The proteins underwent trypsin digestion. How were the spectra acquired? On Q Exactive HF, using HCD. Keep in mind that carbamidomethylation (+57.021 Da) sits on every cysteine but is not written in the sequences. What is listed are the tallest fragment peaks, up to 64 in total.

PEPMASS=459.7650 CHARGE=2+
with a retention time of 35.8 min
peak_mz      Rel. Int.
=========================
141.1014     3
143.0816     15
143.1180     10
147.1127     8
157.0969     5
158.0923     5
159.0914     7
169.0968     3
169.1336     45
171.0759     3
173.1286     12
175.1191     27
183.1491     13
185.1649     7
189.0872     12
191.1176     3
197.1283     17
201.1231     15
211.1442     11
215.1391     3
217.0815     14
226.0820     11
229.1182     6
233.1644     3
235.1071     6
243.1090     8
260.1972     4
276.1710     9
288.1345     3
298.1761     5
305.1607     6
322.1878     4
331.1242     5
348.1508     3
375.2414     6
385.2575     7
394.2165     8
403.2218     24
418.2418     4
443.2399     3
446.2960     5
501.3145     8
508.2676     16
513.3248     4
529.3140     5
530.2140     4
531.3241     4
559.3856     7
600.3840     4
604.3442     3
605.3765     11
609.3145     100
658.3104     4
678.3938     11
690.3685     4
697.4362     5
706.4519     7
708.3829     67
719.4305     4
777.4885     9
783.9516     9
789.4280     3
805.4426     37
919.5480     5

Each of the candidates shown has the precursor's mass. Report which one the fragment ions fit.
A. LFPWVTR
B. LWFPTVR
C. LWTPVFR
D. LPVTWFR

Candidate D.

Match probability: 99%
Assigned peaks:
158.0923  y(1)-NH3
159.0914  Imm-W
169.1336  internal-PV-CO
173.1286  internal-VT-CO
175.1191  y(1)
183.1491  a(2)
197.1283  internal-PV
201.1231  internal-VT
211.1442  b(2)
288.1345  internal-TW
298.1761  internal-PVT
305.1607  y(4)²⁺
322.1878  y(2)
394.2165  y(6)-H2O²⁺
403.2218  y(6)²⁺
508.2676  y(3)
609.3145  y(4)
690.3685  y(5)-H2O
708.3829  y(5)
805.4426  y(6)